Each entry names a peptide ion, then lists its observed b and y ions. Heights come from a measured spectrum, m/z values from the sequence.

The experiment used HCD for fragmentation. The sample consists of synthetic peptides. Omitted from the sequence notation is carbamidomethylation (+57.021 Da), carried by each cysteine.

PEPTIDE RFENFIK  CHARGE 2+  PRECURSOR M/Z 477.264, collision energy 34
147.11 : 1000 [y(1)], 260.20 : 438 [y(2)], 261.16 : 25 [y(4)++], 304.18 : 75 [b(2)], 433.22 : 155 [b(3)],
547.26 : 999 [b(4)], 694.33 : 983 [b(5)], 807.41 : 200 [b(6)]

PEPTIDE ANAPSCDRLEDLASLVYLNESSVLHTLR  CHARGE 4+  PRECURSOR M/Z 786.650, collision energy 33
175.12 : 187 [y(1)], 186.09 : 1000 [b(2)], 257.12 : 212 [b(3)], 263.66 : 25 [y(4)++], 288.20 : 113 [y(2)],
389.25 : 178 [y(3)], 456.77 : 44 [y(8)++], 521.29 : 40 [y(9)++], 526.31 : 267 [y(4)], 578.31 : 167 [y(10)++],
634.85 : 142 [y(11)++], 639.39 : 255 [y(5)], 716.38 : 249 [y(12)++], 738.46 : 115 [y(6)], 765.92 : 123 [y(13)++],
825.49 : 221 [y(7)], 865.98 : 55 [y(15)++], 912.53 : 454 [y(8)], 963.16 : 47 [y(25)+++], 1041.57 : 277 [y(9)],
1155.61 : 725 [y(10)], 1229.52 : 51 [b(11)], 1268.70 : 343 [y(11)], 1428.70 : 41 [b(26)++], 1431.76 : 453 [y(12)],
1530.83 : 80 [y(13)]

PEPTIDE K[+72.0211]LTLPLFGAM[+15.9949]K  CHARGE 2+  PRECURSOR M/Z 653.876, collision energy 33
147.11 : 57 [y(1)], 294.15 : 108 [y(2)], 314.21 : 500 [b(2)], 365.19 : 69 [y(3)], 390.21 : 55 [y(7)++],
415.26 : 718 [b(3)], 422.21 : 211 [y(4)], 528.34 : 29 [b(4)], 569.28 : 217 [y(5)], 682.36 : 46 [y(6)],
779.41 : 1000 [y(7)], 892.50 : 204 [y(8)], 993.54 : 562 [y(9)], 1106.63 : 88 [y(10)]

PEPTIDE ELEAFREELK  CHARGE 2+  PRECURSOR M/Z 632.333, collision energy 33
147.11 : 796 [y(1)], 243.13 : 404 [b(2)], 260.20 : 724 [y(2)], 372.18 : 86 [b(3)], 389.24 : 55 [y(3)],
446.75 : 122 [y(7)++], 511.27 : 211 [y(8)++], 518.28 : 46 [y(4)], 567.81 : 256 [y(9)++], 674.38 : 156 [y(5)],
746.38 : 100 [b(6)], 821.45 : 292 [y(6)], 875.43 : 304 [b(7)], 892.49 : 752 [y(7)], 1004.47 : 881 [b(8)],
1021.53 : 1000 [y(8)], 1117.55 : 321 [b(9)], 1134.62 : 50 [y(9)]